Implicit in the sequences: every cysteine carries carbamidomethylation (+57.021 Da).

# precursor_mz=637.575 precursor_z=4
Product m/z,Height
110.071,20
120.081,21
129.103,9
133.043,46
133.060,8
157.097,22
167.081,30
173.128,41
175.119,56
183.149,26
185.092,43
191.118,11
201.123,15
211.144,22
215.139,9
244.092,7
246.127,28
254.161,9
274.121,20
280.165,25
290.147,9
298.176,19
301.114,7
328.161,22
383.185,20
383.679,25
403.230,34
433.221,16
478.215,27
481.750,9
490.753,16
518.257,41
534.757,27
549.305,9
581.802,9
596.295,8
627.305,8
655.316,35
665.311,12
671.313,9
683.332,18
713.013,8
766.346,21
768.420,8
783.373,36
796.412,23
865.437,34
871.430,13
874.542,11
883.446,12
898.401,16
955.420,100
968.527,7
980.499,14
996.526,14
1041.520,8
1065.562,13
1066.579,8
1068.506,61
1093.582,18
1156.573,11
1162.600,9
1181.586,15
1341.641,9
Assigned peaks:
- 175.119: y(1)
- 290.147: y(2)
- 403.230: y(3)
- 518.257: y(4)
- 655.316: y(5)
- 328.161: y(5)(2+)
- 783.373: y(6)
- 898.401: y(7)
- 955.420: y(8)
- 478.215: y(8)(2+)
- 1068.506: y(9)
- 534.757: y(9)(2+)
- 1181.586: y(10)
- 671.313: y(11)(2+)
- 713.013: y(18)(3+)
- 211.144: b(2)
- 298.176: b(3)
- 1093.582: b(10)
- 766.346: y(6)-17
- 383.185: y(6)-18(2+)
- 383.679: y(6)-17(2+)
- 280.165: b(3)-18
- 183.149: a(2)
- 157.097: internal PS-28
- 167.081: internal PS-18
- 173.128: internal SI-28
- 185.092: internal PS
- 201.123: internal SI
- 244.092: internal DQ
- 246.127: internal IC-28
- 254.161: internal PR
- 274.121: internal IC
- 301.114: internal GDQ
- 596.295: internal PRPNM
- 683.332: internal PRPNMS
- 110.071: H immonium
- 133.043: C(cam) immonium
Proposed peptide: LPSIPRPNMSICILGDQHDIDR - very strong, 99%
Modifications: only the fixed ones | Chemical formula: C108H179N33O34S2 | Calculated mass: 2546.2734 Da | Backbone bonds with an ion: 15 of 21 | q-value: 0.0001 | Species: Neurospora crassa | Neutral mass: 2546.271 Da

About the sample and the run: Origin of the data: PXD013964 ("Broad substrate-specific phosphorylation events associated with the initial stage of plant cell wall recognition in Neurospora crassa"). Organism: Neurospora crassa. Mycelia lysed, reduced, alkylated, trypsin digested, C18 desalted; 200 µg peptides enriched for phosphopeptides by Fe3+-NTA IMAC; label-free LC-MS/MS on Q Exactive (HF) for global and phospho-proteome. Recorded for this sample: strain: FGSC 2489; genotype: wild type; medium: Vogel's salts, pre-grown on 2% sucrose; treatment: glucomannodextrins; dose: 2 mM; time: 2 minute. Proteins were subjected to digestion with trypsin.